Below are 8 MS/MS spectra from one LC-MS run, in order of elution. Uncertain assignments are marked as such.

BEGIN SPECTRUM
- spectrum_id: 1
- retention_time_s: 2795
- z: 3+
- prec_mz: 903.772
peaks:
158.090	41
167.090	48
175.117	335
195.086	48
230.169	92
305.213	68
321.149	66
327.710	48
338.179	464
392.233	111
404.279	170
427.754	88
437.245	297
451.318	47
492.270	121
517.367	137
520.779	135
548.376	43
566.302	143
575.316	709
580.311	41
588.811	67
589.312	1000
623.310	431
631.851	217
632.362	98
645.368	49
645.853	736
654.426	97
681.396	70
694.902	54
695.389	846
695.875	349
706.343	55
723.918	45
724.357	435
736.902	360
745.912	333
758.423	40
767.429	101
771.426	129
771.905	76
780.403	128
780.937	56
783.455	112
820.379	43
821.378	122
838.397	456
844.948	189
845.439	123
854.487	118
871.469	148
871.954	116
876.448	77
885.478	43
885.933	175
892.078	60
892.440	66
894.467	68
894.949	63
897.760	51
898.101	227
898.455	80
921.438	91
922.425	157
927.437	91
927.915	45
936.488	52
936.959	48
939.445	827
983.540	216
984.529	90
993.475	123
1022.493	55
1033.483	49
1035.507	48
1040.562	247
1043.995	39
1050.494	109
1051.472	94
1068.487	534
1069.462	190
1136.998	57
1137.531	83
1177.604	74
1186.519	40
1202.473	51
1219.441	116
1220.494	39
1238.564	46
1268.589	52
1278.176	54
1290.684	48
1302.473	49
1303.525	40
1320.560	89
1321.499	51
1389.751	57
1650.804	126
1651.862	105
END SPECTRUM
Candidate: (+304.21)-VLHEAEGHIVTC(+47.98)ETNTGEVYR (strong, 90%)
Formula: C108[13C]7H182N30[15N]2O41S
Theoretical neutral mass: 2708.3036 Da
Intensity explained: 66%
Peak assignments: y1-17 (158.090); internal-GH-28 (167.090); y1 (175.117); internal-GH (195.086); whole tag (305.213); y2-17 (321.149); b3^2+ (327.710); y2 (338.179); b4^2+ (392.233); b1 (404.279); b5^2+ (427.754); y3 (437.245); b6^2+ (492.270); b2 (517.367); b7^2+ (520.779); b8-18^2+ (580.311); b8^2+ (589.312); y5 (623.310); b9^2+ (645.853); b3 (654.426); b10^2+ (695.389); y6-18 (706.343); y6 (724.357); b11-18^2+ (736.902); b11^2+ (745.912); b4 (783.455); y7-18 (820.379); y7-17 (821.378); y7 (838.397); b5 (854.487); b13^2+ (885.933); prec-18^3+ (897.760); prec-17^3+ (898.101); y8-18 (921.438); y8-17 (922.425); b14-18^2+ (927.437); y8 (939.445); b6 (983.540); b15^2+ (993.475); b7 (1040.562); b16^2+ (1043.995); y9-17 (1051.472); y9 (1068.487); b8 (1177.604); b10 (1389.751)

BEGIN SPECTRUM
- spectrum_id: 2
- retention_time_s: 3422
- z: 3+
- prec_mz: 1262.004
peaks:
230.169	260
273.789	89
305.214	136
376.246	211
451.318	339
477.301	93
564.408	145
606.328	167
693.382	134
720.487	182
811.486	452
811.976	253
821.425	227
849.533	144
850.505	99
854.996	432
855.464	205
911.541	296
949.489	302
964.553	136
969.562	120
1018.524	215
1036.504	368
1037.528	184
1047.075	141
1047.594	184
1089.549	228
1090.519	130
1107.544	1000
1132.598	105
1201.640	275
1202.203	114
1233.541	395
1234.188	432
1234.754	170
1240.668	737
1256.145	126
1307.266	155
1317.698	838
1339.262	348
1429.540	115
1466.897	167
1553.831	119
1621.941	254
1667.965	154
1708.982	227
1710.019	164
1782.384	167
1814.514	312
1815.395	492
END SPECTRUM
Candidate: (+304.21)-ATESGAQSAPLPM(+15.99)EGVDISPK(+304.21)QDEGVLK(+304.21) with an M+1 precursor (very strong, 98%)
Formula: C145[13C]21H275N35[15N]6O55S
Theoretical neutral mass: 3782.0230 Da
Intensity explained: 52%
From protein: Peptidyl-prolyl cis-trans isomerase FKBP4 (FKBP4, Q02790)
Peak assignments: whole tag (305.214); b1 (376.246); y1 (451.318); b2 (477.301); y2 (564.408); b3 (606.328); b4 (693.382); y4 (720.487); y9^2+ (811.486); b6 (821.425); y5 (849.533); y10^2+ (854.996); y11^2+ (911.541); b7 (949.489); y6 (964.553); b8-18 (1018.524); b8 (1036.504); b9-18 (1089.549); b9-17 (1090.519); b9 (1107.544); b11 (1317.698); y9 (1621.941); y10 (1708.982)

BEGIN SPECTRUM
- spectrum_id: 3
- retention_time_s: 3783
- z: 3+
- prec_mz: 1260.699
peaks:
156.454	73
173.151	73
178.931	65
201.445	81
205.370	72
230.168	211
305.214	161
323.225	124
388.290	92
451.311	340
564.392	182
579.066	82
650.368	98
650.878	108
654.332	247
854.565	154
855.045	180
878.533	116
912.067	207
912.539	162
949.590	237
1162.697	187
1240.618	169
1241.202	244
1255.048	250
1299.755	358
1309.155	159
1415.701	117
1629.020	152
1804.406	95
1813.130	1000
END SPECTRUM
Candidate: (+304.21)-SFDVNK(+304.21)PGC(+57.02)EVDDLK(+304.21)GGVAGGSILK(+304.21) with an M+1 precursor (strong, 90%)
Formula: C142[13C]28H280N34[15N]8O50S
Theoretical neutral mass: 3778.1081 Da
Intensity explained: 37%
Peak assignments: whole tag (305.214); y1 (451.311); y2 (564.392); b6^2+ (650.368); b3 (654.332); y12^2+ (854.565); y13^2+ (912.067); y7 (949.590); y10 (1162.697); b6 (1299.755)

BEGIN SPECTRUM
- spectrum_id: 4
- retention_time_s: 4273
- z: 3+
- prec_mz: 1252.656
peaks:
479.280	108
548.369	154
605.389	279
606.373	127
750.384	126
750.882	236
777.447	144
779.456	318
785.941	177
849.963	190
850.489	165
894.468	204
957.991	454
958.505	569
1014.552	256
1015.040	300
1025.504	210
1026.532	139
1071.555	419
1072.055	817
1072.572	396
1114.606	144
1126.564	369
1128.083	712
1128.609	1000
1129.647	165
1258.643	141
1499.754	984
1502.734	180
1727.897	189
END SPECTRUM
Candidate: (+304.21)-AK(+304.21)C(+57.02)ELSSSVQTDIN(+0.98)LPYLTMDSSGPK(+304.21) with an M+1 precursor (weak, 45%); alternatively (+304.21)-AK(+304.21)C(+57.02)ELSSSVQTDINLPYLTMDSSGPK(+304.21) with an M+2 precursor (weak, 45%)
From protein: Stress-70 protein, mitochondrial (HSPA9, P38646)
Peak assignments, assuming the first: y2 (548.369); y3 (605.389); y11^2+ (750.384); y11^2+ M+1 (750.882); y5 (779.456); b9^2+ (785.941); b10^2+ (849.963); y6 (894.468); b12^2+ (957.991); b13^2+ (1014.552); y7 (1025.504); b14^2+ (1072.055); y8 (1126.564); b15^2+ (1128.609); b17^2+ (1258.643); y11 (1499.754); y13 (1727.897)

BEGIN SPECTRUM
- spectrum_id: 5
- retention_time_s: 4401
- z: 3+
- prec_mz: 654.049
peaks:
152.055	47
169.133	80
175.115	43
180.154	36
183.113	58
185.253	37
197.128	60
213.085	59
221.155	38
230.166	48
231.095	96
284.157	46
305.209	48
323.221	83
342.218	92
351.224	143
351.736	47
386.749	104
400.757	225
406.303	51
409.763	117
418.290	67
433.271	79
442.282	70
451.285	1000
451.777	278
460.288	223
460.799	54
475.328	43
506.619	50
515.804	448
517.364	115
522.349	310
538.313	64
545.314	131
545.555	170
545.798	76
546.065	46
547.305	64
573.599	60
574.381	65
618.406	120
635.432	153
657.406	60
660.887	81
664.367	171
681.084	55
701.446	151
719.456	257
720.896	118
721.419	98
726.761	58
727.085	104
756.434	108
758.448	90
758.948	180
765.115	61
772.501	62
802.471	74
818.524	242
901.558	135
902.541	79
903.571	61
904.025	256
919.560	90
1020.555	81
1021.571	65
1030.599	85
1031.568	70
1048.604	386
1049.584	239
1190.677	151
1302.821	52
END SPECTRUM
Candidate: no confident match

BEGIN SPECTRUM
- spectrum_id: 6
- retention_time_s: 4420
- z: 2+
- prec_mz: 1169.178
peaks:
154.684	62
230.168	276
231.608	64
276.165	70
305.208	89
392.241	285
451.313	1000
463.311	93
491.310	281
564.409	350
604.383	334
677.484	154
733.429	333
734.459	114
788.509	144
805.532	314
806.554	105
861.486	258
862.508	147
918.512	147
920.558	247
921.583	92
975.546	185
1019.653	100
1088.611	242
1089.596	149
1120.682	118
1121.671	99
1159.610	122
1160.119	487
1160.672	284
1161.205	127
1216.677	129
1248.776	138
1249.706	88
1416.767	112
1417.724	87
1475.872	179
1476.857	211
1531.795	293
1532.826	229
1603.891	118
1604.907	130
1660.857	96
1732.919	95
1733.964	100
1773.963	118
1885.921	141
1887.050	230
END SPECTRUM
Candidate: (+304.21)-SVIEQGGIQTVDQLIK(+304.21) with an M+1 precursor (moderate, 75%); alternatively (+304.21)-SVIEQGGIQ(+0.98)TVDQLIK(+304.21) (very weak, 10%)
From protein: Programmed cell death 6-interacting protein (PDCD6IP, Q8WUM4)
Peak assignments, assuming the first: b1 (392.241); y1 (451.313); a2 (463.311); b2 (491.310); y2 (564.409); b3 (604.383); y3 (677.484); b4 (733.429); y4-17 (788.509); y4 (805.532); b5 (861.486); b6 (918.512); y5 (920.558); b7 (975.546); y6 (1019.653); b8 (1088.611); y7 (1120.682); b9 (1216.677); b11 (1416.767); y11 (1475.872); b12 (1531.795); y12 (1603.891); y12 M+1 (1604.907)

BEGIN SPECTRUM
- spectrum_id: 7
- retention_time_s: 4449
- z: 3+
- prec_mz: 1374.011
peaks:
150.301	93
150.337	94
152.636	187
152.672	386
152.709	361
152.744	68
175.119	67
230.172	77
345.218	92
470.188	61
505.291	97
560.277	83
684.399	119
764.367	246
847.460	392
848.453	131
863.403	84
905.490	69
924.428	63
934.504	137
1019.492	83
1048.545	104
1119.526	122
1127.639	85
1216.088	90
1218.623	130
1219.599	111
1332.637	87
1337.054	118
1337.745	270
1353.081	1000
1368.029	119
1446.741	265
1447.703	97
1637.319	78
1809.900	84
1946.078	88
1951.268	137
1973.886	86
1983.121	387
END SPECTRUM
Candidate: (+304.21)-AEGSDVANAVLDGADC(+57.02)IM(+15.99)LSGETAK(+304.21)GDYPLEAVR with an M+1 precursor (strong, 90%)
Formula: C162[13C]14H286N42[15N]4O62S2
Theoretical neutral mass: 4118.0433 Da
Intensity explained: 26%
Peak assignments: y1 (175.119); y3 (345.218); b2 (505.291); y6 (684.399); b5 (764.367); y7 (847.460); y14^2+ (905.490); y9 (1019.492); b10 (1218.623); prec-17^3+ (1368.029); b12 (1446.741)

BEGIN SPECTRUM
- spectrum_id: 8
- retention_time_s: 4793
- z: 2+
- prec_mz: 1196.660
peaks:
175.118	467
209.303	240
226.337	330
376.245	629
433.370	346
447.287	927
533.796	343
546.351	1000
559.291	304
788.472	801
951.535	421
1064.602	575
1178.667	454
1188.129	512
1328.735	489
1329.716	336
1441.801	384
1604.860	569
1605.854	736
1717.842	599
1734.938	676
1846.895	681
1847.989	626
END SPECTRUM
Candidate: (+304.21)-AAVLEYLTAEILELAGNAAR (strong, 90%)
Formula: C101[13C]7H179N25[15N]2O33
Theoretical neutral mass: 2391.3334 Da
Intensity explained: 54%
Peak assignments: y1 (175.118); b1 (376.245); b2 (447.287); b3 (546.351); y6 (559.291); b5 (788.472); b6 (951.535); y13 (1328.735); y14 (1441.801); y15 (1604.860); y15 M+1 (1605.854)

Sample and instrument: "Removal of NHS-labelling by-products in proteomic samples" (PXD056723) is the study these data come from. Species listed for the study: Homo sapiens and Bos taurus. The sample: strain: Expi293; material: cell line tryptic peptides; treatment: Tris quench. The peptides come from proteins digested with trypsin. The instrument in this experiment was Orbitrap Ascend; ions were fragmented by HCD.